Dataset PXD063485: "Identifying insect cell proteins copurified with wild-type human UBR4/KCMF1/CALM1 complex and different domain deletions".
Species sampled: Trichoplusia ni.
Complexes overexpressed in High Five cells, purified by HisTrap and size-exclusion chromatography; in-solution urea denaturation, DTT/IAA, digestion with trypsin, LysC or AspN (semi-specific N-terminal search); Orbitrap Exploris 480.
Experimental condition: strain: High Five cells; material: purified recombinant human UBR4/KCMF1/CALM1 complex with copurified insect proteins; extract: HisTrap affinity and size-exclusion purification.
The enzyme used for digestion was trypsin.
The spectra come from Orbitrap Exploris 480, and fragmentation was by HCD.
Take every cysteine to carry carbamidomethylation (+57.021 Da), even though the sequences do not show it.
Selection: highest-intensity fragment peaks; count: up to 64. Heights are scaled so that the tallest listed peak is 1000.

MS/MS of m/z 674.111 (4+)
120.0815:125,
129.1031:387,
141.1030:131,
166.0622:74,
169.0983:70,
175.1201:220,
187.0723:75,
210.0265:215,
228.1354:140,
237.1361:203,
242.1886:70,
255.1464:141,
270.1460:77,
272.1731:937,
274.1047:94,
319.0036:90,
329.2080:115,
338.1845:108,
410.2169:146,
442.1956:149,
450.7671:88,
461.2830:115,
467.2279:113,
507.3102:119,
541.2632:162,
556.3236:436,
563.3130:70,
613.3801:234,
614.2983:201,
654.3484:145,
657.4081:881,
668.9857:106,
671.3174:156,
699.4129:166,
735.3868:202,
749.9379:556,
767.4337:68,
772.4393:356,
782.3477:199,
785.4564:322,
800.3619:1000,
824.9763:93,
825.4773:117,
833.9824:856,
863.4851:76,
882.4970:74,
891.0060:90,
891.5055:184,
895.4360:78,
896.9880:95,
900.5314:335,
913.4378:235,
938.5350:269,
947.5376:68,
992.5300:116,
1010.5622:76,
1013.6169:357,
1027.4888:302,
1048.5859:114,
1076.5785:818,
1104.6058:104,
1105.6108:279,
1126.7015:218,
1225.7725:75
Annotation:
y1	175.1201
y4	461.2830
y6	657.4081
y6²⁺	329.2080
y7	772.4393
y8	900.5314
y8²⁺	450.7671
y9	1013.6169
y9²⁺	507.3102
y10	1126.7015
y11	1225.7725
y13²⁺	699.4129
y14²⁺	749.9379
y15²⁺	785.4564
y16²⁺	833.9824
y16³⁺	556.3236
y17²⁺	891.0060
b2	237.1361
b3	338.1845
b4	467.2279
b5	614.2983
b6	671.3174
b7	800.3619
b9	1027.4888
y16-H2O²⁺	824.9763
y16-NH3²⁺	825.4773
y17-NH3²⁺	882.4970
y18-H2O²⁺	938.5350
y21-NH3²⁺	1105.6108
b7-H2O	782.3477
b8-H2O	895.4360
PA-CO internal	141.1030
PA internal	169.0983
GE internal	187.0723
IN internal	228.1354
IK internal	242.1886
PAT internal	270.1460
TGD internal	274.1047
PATGD internal	442.1956
PATGDV internal	541.2632
imm(F)	120.0815
y17²⁺ 13C	891.5055
Suggested sequence: VHTEFGEINPATGDVIIKDPVTGKR
Match confidence: 0.99
Mods: none
Chemical formula: C119H193N33O38
Theoretical neutral mass: 2692.4184 Da
Share of listed intensity explained: 68%
Cleavages seen: 19 of 24
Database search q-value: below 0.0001
Protein's organism: Trichoplusia ni